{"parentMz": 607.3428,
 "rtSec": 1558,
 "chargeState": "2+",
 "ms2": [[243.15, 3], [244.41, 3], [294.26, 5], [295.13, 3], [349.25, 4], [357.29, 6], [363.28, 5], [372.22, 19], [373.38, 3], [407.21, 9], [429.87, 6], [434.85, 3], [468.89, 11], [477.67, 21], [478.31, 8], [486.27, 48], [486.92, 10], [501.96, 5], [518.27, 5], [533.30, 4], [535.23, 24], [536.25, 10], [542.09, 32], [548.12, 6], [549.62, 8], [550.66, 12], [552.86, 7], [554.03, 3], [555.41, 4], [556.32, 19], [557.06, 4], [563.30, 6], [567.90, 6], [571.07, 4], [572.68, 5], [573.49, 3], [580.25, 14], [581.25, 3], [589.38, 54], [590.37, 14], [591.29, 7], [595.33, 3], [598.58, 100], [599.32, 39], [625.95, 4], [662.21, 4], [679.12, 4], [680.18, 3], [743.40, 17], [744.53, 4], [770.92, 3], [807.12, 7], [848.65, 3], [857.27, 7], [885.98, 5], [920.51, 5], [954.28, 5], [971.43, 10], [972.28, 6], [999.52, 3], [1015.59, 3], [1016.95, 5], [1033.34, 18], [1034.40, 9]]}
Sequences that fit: {"LENNHAQLLR[+6.0201]": "very strong"}
Mods: a heavy SILAC label on R10 | Error: +3.3 ppm | Cleavages seen: 7 of 9 | From protein: Caveolae-associated protein 2 (Cavin2, Q63918) | Precursor neutral mass: 1212.671 Da
Ions assigned: [(294.26, "y2"), (407.21, "y3"), (535.23, "y4"), (743.40, "y6"), (372.22, "y6²⁺"), (971.43, "y8"), (486.27, "y8²⁺"), (550.66, "y9²⁺"), (243.15, "b2"), (679.12, "b6"), (1033.34, "b9"), (518.27, "y4-NH3"), (662.21, "b6-NH3"), (598.58, "parent-H2O²⁺"), (599.32, "parent-NH3²⁺"), (536.25, "y4+i"), (744.53, "y6+i"), (972.28, "y8+i"), (1034.40, "b9+i")]

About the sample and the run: Biological source: Mus musculus. The study asks which proteins are induced by TGFβ in the mouse pituitary cell line TtT/GF, which has folliculostellate and pericyte-like properties. SILAC was used: vehicle-treated cells in light medium were mixed with heavy-labelled cells treated with TGFβ or with the TGFβ receptor I inhibitor SB431542, in three experiments, with fractionated samples measured twice. Digestion of the proteins employed trypsin. Source instrument: LTQ Orbitrap. Fragment m/z values are accurate only to about 0.5.